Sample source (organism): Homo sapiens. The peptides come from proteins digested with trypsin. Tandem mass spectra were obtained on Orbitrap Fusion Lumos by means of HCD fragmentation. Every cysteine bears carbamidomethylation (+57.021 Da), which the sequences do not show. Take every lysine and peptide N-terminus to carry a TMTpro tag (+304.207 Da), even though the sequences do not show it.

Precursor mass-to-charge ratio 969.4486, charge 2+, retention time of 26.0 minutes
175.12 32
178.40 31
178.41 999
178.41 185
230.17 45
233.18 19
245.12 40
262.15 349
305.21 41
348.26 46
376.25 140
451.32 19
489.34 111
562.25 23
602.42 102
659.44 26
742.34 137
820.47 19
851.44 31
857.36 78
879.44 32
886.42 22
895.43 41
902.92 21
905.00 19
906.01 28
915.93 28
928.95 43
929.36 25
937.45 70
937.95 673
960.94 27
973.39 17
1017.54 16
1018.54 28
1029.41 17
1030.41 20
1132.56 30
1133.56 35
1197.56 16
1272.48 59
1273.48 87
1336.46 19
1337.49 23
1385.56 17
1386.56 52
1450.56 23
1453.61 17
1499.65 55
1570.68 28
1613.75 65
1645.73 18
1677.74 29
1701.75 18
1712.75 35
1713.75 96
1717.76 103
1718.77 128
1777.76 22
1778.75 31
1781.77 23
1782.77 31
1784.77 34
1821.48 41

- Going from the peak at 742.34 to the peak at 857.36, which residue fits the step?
  It works out to 115.02, which fits aspartate (D) (residue mass 115.03).

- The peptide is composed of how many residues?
  Peptide length = 14 residues.

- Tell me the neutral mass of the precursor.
  M = (m/z − 1.00728) × 2 = 1936.883 Da.

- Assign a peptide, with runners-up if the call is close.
  ALLGCM[Oxidation]DDYTTDSR
Confidence: 99%
Alternatives: none in contention

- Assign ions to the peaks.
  [(175.12, "y1"), (245.12, "y2-NH3"), (262.15, "y2"), (305.21, "intact tag"), (348.26, "a1"), (376.25, "b1"), (489.34, "b2"), (562.25, "y5-NH3"), (602.42, "b3"), (659.44, "b4"), (742.34, "y6"), (857.36, "y7"), (937.45, "precursor-CH4SO++"), (960.94, "precursor-NH3++"), (1017.54, "b7-CH4SO"), (1132.56, "b8-CH4SO"), (1133.56, "b8-CH4SO isotope"), (1272.48, "y11-CH4SO"), (1273.48, "y11-CH4SO isotope"), (1385.56, "y12-CH4SO")]